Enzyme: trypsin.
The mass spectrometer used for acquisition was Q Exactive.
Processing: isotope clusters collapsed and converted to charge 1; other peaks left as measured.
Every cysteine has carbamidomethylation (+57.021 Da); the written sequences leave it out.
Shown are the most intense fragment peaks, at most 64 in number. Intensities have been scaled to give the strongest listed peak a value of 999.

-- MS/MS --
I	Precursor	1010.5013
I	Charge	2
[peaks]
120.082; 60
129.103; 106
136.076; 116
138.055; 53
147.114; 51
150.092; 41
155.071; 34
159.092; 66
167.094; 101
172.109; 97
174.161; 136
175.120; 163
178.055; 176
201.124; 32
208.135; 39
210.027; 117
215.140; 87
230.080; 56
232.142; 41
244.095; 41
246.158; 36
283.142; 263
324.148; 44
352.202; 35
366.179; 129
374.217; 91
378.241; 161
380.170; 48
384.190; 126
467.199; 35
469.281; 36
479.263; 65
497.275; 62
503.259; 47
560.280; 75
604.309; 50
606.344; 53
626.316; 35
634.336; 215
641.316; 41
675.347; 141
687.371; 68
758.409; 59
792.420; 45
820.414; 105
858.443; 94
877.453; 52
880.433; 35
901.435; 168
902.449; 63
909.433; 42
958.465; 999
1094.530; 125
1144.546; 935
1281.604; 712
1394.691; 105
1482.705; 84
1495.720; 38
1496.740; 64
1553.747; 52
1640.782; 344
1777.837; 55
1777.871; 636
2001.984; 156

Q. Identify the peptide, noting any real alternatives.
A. ELPGQTLHWGPEATEAAGR
P(correct): 99%

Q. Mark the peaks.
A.
159.092 W immonium
175.120 y1
215.140 a2
232.142 y2
283.142 int(PGQ)
324.148 int(HW)
352.202 int(TLH)
374.217 y4
384.190 int(PGQT)
497.275 int(PGQTL)
503.259 y5
560.280 b10 2+
604.309 y6
626.316 b6
634.336 int(PGQTLH)
675.347 y7
880.433 y17-H2O 2+
901.435 y9
958.465 y10
1144.546 y11
1281.604 y12
1394.691 y13
1777.871 y17

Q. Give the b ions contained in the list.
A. b6 and b10.